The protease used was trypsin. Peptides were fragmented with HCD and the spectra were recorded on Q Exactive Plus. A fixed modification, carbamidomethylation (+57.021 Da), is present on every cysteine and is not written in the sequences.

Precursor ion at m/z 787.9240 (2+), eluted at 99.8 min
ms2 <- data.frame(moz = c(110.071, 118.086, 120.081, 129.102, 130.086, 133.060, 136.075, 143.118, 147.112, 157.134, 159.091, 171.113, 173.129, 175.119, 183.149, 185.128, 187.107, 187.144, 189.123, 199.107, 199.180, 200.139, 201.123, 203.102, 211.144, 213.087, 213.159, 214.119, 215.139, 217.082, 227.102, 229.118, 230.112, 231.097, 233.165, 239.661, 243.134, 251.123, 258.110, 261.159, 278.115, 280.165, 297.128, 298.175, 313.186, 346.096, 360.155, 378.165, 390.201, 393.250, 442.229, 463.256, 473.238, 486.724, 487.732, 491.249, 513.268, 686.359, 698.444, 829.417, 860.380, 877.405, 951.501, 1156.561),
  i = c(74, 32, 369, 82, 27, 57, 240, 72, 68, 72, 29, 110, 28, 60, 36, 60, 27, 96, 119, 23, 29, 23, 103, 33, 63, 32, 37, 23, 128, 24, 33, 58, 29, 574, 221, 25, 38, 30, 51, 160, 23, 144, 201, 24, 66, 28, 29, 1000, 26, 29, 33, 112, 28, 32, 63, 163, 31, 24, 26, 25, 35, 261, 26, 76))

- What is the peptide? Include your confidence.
  ALQEASNYPLSIVAV
Certainty: very high
Lower-ranked matches: -

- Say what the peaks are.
  b8	877.405
immonium Y	136.075
y2	189.123
y2-H2O	171.113
b11-H2O	1156.561
a2	157.134
b3	313.186
b2	185.128
b8-NH3	860.380
b4	442.229
y1	118.086
b5	513.268
y7	698.444

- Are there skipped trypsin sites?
  No, none.

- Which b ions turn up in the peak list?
  b2, b3, b4, b5 and b8.

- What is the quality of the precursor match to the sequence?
  The expected m/z is 787.9249, making the error -1.1 ppm.

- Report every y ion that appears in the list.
  y1, y2 and y7.